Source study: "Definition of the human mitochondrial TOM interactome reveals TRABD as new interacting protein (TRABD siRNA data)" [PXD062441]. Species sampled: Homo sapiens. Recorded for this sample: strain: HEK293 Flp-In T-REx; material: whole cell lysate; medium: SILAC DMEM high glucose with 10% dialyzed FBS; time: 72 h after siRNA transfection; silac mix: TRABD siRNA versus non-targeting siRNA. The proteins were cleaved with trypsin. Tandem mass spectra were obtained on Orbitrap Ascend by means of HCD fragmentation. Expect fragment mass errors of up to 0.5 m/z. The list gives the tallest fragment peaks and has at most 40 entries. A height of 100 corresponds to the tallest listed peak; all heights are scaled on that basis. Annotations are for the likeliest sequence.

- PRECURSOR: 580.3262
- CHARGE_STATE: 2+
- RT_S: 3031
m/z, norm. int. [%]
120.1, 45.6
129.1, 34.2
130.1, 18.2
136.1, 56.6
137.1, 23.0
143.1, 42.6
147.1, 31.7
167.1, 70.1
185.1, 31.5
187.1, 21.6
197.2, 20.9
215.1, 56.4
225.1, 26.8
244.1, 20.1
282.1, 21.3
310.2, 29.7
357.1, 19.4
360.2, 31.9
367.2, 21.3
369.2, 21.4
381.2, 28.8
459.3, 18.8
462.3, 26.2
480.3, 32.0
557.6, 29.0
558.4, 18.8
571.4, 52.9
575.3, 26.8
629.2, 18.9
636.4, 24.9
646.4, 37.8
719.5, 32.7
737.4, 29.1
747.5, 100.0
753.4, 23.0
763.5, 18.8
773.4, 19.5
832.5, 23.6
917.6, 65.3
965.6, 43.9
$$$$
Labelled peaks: y1-H2O (129.1), immonium Y (136.1), y1 (147.1), a1 (167.1), b2 (282.1), y2 (310.2), a3 (367.2), parent-H2O²⁺ (571.4), b5 (636.4), b6 (737.4), b7-H2O (832.5), y8 (965.6)
Sequence: H[Carbamidomethyl]SLLQTLYK
Match confidence: very likely
Calculated mass: 1158.6397 Da
Cleavages seen: 6 of 8
Protein: Ran GTPase-activating protein 1 (RANGAP1, P46060)